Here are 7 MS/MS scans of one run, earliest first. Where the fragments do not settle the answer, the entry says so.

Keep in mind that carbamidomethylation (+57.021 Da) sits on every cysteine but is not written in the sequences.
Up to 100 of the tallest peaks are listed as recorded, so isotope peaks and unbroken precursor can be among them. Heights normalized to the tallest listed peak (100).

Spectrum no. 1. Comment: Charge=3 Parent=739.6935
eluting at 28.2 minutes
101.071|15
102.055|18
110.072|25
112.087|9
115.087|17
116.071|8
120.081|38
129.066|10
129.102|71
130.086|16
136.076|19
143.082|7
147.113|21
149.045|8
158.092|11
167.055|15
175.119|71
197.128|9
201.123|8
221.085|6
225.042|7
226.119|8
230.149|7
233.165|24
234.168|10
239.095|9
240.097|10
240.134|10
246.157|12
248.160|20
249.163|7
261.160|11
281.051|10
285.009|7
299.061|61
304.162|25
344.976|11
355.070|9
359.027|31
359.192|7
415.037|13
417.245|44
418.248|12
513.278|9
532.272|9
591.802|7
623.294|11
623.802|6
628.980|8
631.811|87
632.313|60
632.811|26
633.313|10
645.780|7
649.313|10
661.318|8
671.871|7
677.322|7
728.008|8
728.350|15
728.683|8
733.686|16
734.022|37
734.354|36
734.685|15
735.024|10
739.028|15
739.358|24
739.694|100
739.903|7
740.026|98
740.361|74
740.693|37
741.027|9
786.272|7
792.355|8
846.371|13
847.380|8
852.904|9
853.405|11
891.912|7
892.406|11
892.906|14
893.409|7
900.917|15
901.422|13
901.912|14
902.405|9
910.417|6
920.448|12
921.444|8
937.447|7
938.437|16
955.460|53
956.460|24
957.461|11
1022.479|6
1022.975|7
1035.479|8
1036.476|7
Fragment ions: 101.071 [a(1)], 102.055 [E immonium], 112.087 [R-NH3 immonium], 158.092 [y(1)-NH3], 175.119 [y(1)], 304.162 [y(2)], 417.245 [y(3)], 418.248 [y(3) isotope], 513.278 [b(4)], 532.272 [y(4)], 591.802 [b(10)++], 623.294 [y(10)-NH3++], 631.811 [y(10)++], 632.313 [y(10)++ isotope], 632.811 [y(10)++ 2nd isotope], 633.313 [y(10)++ 3rd isotope], 649.313 [b(11)++], 661.318 [y(5)], 733.686 [precursor-H2O+++], 734.022 [precursor-NH3+++], 734.354 [precursor-NH3+++ isotope], 734.685 [precursor-NH3+++ 2nd isotope], 735.024 [precursor-NH3+++ 3rd isotope], 739.694 [precursor+++], 740.026 [precursor+++ isotope], 740.361 [precursor+++ 2nd isotope], 740.693 [precursor+++ 3rd isotope], 792.355 [y(6)], 852.904 [y(14)++], 853.405 [y(14)++ isotope], 891.912 [b(15)-H2O++], 892.406 [b(15)-NH3++], 892.906 [b(15)-NH3++ isotope], 893.409 [b(15)-NH3++ 2nd isotope], 900.917 [b(15)++], 901.422 [b(15)++ isotope], 910.417 [y(15)++], 920.448 [y(7)], 921.444 [y(7) isotope], 937.447 [b(8)-H2O], 938.437 [b(8)-NH3], 955.460 [b(8)], 956.460 [b(8) isotope], 957.461 [b(8) 2nd isotope], 1035.479 [y(8)], 1036.476 [y(8) isotope]
Potential peptides:
* QLRDAQQDARDKMEDIER: 0.99
Modified residues: none

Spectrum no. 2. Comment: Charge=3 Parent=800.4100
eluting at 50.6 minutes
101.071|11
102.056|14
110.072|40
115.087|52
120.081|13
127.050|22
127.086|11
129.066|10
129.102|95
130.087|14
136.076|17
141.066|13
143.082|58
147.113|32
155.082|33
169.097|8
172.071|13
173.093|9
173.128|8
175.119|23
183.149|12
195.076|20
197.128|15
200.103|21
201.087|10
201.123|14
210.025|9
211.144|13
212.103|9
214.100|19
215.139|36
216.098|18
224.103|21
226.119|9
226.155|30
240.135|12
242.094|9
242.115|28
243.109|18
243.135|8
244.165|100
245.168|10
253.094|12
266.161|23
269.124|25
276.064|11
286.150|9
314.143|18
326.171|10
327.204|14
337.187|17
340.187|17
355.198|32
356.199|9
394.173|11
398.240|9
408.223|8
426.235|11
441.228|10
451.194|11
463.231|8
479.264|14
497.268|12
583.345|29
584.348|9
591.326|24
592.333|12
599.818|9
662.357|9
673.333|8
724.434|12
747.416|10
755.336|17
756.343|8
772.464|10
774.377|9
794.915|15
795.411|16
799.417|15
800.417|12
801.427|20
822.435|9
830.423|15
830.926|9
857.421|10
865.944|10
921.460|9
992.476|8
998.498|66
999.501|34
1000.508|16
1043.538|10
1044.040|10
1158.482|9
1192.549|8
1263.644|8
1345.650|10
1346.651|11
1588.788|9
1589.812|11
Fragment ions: 102.056 [E immonium], 110.072 [H immonium], 115.087 [a(2)], 129.102 [y(1)-H2O], 130.087 [y(1)-NH3], 143.082 [b(2)], 147.113 [y(1)], 200.103 [b(3)], 224.103 [int(PGS-H2O)], 226.155 [y(2)-H2O], 240.135 [int(AAP)], 242.115 [int(PGS)], 243.109 [int(AGN)], 244.165 [y(2)], 245.168 [y(2) isotope], 269.124 [int(GNP)], 286.150 [a(4)], 314.143 [b(4)], 326.171 [int(PID)], 340.187 [int(PLE)], 355.198 [y(3)-H2O], 356.199 [y(3)-H2O isotope], 394.173 [b(5)-NH3], 426.235 [int(PGSLA)], 451.194 [b(6)-NH3], 463.231 [int(PIDH)], 497.268 [int(PGSLAA)], 583.345 [y(5)], 584.348 [y(5) isotope], 591.326 [int(PIDHK)], 592.333 [int(PIDHK) isotope], 794.915 [y(14)++], 795.411 [y(14)++ isotope], 830.423 [y(15)++], 830.926 [y(15)++ isotope], 865.944 [y(16)++], 998.498 [y(9)], 999.501 [y(9) isotope], 1000.508 [y(9) 2nd isotope], 1263.644 [y(11)]
Potential peptides:
* AAGNPGSLAAPIDHKPCSAPLEPK as its M+1 isotope: 0.85
Modified residues: only the fixed ones

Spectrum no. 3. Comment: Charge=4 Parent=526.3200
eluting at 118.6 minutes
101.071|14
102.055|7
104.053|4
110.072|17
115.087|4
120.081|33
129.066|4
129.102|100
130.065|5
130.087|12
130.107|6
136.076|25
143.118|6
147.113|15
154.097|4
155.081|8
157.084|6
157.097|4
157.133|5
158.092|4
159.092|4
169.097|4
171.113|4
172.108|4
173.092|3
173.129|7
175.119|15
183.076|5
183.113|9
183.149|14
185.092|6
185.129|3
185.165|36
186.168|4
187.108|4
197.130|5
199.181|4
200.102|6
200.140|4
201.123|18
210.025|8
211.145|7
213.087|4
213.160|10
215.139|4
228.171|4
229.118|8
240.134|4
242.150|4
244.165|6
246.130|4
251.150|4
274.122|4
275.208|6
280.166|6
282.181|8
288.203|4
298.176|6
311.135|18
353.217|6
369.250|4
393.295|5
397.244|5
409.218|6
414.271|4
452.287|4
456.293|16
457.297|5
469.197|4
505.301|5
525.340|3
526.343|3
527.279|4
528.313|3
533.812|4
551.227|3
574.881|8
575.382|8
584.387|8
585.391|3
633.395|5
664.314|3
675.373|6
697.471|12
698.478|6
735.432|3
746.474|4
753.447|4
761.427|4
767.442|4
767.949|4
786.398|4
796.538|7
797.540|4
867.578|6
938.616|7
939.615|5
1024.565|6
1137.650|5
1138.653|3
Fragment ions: 102.055 [E immonium], 129.102 [y(1)-H2O], 130.087 [y(1)-NH3], 130.107 [y(1)-H2O isotope], 136.076 [Y immonium], 147.113 [y(1)], 185.165 [a(2)], 186.168 [a(2) isotope], 213.160 [b(2)], 275.208 [y(2)], 505.301 [y(4)], 633.395 [y(5)], 735.432 [b(13)++], 746.474 [y(6)], 753.447 [b(7)], 767.442 [y(13)++], 767.949 [y(13)++ isotope], 1024.565 [y(8)], 1137.650 [y(9)], 1138.653 [y(9) isotope]
Potential peptides:
* LVEVKPSLVIDYLKTEKK: 0.99
Modified residues: none

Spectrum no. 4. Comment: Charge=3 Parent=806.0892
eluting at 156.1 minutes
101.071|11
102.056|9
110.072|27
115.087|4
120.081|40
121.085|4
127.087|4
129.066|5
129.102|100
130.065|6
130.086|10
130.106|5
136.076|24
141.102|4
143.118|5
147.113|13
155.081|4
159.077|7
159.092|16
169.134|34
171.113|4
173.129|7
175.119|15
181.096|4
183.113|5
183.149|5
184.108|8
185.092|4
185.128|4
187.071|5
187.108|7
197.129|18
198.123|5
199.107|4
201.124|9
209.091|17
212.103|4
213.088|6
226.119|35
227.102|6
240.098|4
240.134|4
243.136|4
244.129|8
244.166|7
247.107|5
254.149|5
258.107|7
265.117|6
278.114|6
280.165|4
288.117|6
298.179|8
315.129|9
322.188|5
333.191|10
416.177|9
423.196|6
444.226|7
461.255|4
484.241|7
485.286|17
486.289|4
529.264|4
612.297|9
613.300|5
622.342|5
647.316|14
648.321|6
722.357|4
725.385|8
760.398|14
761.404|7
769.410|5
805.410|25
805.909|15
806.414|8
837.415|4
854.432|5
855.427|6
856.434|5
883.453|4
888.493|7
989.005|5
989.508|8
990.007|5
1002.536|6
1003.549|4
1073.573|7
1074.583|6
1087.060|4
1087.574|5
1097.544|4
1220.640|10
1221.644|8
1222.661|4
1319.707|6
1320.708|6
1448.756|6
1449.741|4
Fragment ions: 101.071 [Q immonium], 102.056 [E immonium], 120.081 [F immonium], 121.085 [F immonium isotope], 129.102 [y(1)-H2O], 130.086 [y(1)-NH3], 130.106 [y(1)-H2O isotope], 147.113 [y(1)], 159.092 [W immonium], 226.119 [b(2)-H2O], 227.102 [b(2)-NH3], 244.129 [b(2)], 280.165 [int(PVT-H2O)], 288.117 [int(TGE)], 298.179 [int(PVT)], 315.129 [int(GEQ)], 333.191 [y(2)], 416.177 [int(TGEQ)], 444.226 [y(3)-NH3], 461.255 [y(3)], 484.241 [int(PVTGE)], 612.297 [int(PVTGEQ)], 613.300 [int(PVTGEQ) isotope], 647.316 [y(5)], 648.321 [y(5) isotope], 760.398 [y(6)], 761.404 [y(6) isotope], 837.415 [b(8)-H2O], 855.427 [b(8)], 856.434 [b(8) isotope], 888.493 [y(7)], 989.005 [y(17)++], 989.508 [y(17)++ isotope], 990.007 [y(17)++ 2nd isotope], 1002.536 [y(8)], 1073.573 [y(9)], 1074.583 [y(9) isotope], 1087.060 [y(19)++], 1097.544 [b(10)], 1220.640 [y(10)], 1221.644 [y(10) isotope], 1319.707 [y(11)], 1320.708 [y(11) isotope], 1448.756 [y(12)]
Potential peptides:
* DKPVTGEQIEVFANKLGEQWK: 0.99
Modified residues: none

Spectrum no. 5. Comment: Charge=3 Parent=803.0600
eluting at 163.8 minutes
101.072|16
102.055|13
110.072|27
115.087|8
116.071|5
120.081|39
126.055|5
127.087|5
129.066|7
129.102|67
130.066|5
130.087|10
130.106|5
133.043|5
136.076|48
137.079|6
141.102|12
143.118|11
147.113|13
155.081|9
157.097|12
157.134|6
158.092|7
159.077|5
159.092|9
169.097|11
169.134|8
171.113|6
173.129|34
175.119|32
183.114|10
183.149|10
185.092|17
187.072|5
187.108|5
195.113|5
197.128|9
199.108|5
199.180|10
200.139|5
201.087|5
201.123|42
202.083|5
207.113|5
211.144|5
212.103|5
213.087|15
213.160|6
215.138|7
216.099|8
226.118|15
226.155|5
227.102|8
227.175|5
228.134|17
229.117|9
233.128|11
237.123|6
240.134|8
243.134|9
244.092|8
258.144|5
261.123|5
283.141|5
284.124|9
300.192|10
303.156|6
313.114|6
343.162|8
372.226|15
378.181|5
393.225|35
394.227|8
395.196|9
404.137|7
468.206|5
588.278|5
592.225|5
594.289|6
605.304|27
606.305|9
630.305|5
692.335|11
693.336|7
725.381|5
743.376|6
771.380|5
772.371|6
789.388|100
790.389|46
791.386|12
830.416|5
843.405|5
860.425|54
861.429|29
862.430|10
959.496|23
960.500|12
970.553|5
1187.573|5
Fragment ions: 101.072 [Q immonium], 120.081 [F immonium], 141.102 [int(AP-CO)], 143.118 [int(VA-CO)], 157.097 [int(PS-CO)], 158.092 [y(1)-NH3], 159.077 [int(DA-CO)], 169.097 [int(AP)], 171.113 [int(VA)], 173.129 [a(2)], 175.119 [y(1)], 183.114 [b(2)-H2O], 185.092 [int(PS)], 187.072 [int(DA)], 200.139 [int(VQ-CO)], 201.123 [b(2)], 213.087 [int(PD)], 213.160 [int(LV)], 216.099 [int(QD-CO)], 228.134 [int(VQ)], 229.117 [int(DL)], 244.092 [int(QD)], 284.124 [int(PDA)], 300.192 [b(3)], 303.156 [y(5)++], 343.162 [int(VQD)], 393.225 [y(3)], 394.227 [y(3) isotope], 395.196 [y(7)++], 468.206 [int(PSPDA)], 588.278 [y(5)-NH3], 605.304 [y(5)], 606.305 [y(5) isotope], 630.305 [b(6)], 692.335 [y(6)], 693.336 [y(6) isotope], 725.381 [b(7)-H2O], 771.380 [y(7)-H2O], 789.388 [y(7)], 790.389 [y(7) isotope], 791.386 [y(7) 2nd isotope], 843.405 [y(8)-NH3], 860.425 [y(8)], 861.429 [y(8) isotope], 862.430 [y(8) 2nd isotope], 959.496 [y(9)], 960.500 [y(9) isotope]
Potential peptides:
* SLVQDSLSTN[+0.9840]SSDLVAPSPDAFR: 0.98
Modified residues: deamidation on N10

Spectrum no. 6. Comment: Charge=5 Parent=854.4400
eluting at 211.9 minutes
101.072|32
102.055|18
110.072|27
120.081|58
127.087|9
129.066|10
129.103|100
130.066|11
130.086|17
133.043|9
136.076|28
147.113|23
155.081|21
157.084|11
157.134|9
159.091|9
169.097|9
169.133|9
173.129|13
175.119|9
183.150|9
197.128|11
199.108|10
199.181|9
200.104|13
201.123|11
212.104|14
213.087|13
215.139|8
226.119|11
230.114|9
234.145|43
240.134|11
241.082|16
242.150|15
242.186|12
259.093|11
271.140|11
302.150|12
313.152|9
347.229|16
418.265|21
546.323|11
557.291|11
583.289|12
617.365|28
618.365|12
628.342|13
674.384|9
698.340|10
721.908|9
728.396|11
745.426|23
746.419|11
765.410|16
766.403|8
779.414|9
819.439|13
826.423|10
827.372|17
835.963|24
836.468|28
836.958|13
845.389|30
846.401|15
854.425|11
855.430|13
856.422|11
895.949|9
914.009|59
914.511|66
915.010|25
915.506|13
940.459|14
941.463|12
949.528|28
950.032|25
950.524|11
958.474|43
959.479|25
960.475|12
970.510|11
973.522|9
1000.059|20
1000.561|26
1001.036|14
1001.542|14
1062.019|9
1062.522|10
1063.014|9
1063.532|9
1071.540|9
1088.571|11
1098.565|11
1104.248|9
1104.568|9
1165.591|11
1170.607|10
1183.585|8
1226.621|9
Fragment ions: 101.072 [Q immonium], 102.055 [E immonium], 110.072 [H immonium], 120.081 [F immonium], 127.087 [int(PG-CO)], 129.066 [int(AG)], 129.103 [y(1)-H2O], 130.086 [y(1)-NH3], 147.113 [y(1)], 155.081 [int(PG)], 159.091 [W immonium], 200.104 [int(QA)], 201.123 [y(4)-NH3++], 212.104 [int(TQ-H2O)], 230.114 [int(TQ)], 234.145 [y(2)], 241.082 [int(EE-H2O)], 242.150 [int(LQ)], 242.186 [b(2)], 259.093 [int(EE)], 271.140 [int(AQA)], 302.150 [int(PGF)], 347.229 [y(3)], 418.265 [y(4)], 546.323 [y(5)], 617.365 [y(6)], 618.365 [y(6) isotope], 721.908 [y(12)++], 728.396 [y(7)-NH3], 745.426 [y(7)], 779.414 [y(13)++], 827.372 [b(7)-H2O], 835.963 [y(14)++], 836.468 [y(14)++ isotope], 845.389 [b(7)], 914.009 [y(16)++], 914.511 [y(16)++ isotope], 915.010 [y(16)++ 2nd isotope], 915.506 [y(16)++ 3rd isotope], 940.459 [b(8)-H2O], 941.463 [b(8)-H2O isotope], 949.528 [y(17)++], 950.032 [y(17)++ isotope], 958.474 [b(8)], 959.479 [b(8) isotope], 960.475 [b(8) 2nd isotope], 1000.059 [y(18)++], 1000.561 [y(18)++ isotope], 1104.248 [y(30)+++], 1170.607 [y(21)-NH3++]
Potential peptides:
* LKEEEESLPGFVN[+0.9840]LHSTETQTAGVIDRWELLQAQALSK: 0.55
* LKEEEESLPGFVNLHSTETQ[+0.9840]TAGVIDRWELLQAQALSK: 0.35

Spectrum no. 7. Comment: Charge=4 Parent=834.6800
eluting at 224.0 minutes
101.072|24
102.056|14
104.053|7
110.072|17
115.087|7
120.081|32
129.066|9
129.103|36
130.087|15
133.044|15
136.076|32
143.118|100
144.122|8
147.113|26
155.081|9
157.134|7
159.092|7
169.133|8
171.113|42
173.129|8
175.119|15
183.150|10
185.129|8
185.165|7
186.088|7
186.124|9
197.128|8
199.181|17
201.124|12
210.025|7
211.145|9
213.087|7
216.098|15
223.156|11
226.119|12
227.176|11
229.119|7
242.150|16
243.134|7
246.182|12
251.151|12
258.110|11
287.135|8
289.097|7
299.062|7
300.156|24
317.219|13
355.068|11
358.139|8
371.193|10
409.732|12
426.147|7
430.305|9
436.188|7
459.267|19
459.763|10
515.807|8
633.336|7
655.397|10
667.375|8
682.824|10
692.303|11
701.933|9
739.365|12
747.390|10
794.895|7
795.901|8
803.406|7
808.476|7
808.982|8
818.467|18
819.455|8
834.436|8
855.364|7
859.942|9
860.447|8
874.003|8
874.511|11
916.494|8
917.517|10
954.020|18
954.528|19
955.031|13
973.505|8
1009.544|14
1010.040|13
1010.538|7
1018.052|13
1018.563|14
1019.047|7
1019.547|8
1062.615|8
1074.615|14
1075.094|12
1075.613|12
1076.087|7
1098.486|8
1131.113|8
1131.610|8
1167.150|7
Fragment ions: 101.072 [Q immonium], 102.056 [E immonium], 104.053 [M immonium], 110.072 [H immonium], 129.103 [y(1)-H2O], 130.087 [y(1)-NH3], 133.044 [C(cam) immonium], 143.118 [a(2)], 144.122 [a(2) isotope], 147.113 [y(1)], 171.113 [b(2)], 246.182 [y(2)], 258.110 [int(N[+0.9840]AA)], 300.156 [b(3)], 317.219 [y(3)], 371.193 [b(4)], 430.305 [y(4)], 633.336 [int(PGHDLL)], 701.933 [y(13)++], 808.476 [y(15)++], 808.982 [y(15)++ isotope], 874.003 [y(16)++], 874.511 [y(16)++ isotope], 954.020 [y(17)++], 954.528 [y(17)++ isotope], 955.031 [y(17)++ 2nd isotope], 1009.544 [y(18)-NH3++], 1010.040 [y(18)-NH3++ isotope], 1010.538 [y(18)-NH3++ 2nd isotope], 1018.052 [y(18)++], 1018.563 [y(18)++ isotope], 1062.615 [y(10)]
Potential peptides:
* GIEACTN[+0.9840]AADALLQCMNVALRPGHDLLLAVK: 0.55
* GIEACTNAADALLQ[+0.9840]CMNVALRPGHDLLLAVK: 0.20
* GIEACTNAADALLQCMNVALRPGHDLLLAVK as its M+1 isotope: 0.10

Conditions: Organism(s): Homo sapiens. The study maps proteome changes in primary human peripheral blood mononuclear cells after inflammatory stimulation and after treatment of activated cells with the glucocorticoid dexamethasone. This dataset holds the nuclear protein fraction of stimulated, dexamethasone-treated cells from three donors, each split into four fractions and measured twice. Conditions of this sample: material: peripheral blood mononuclear cells; treatment: inflammatory stimulation plus dexamethasone; extract: nuclear proteins; method: Q Exactive LC-MS/MS. Proteins were proteolysed with trypsin. Ions fragmented via HCD.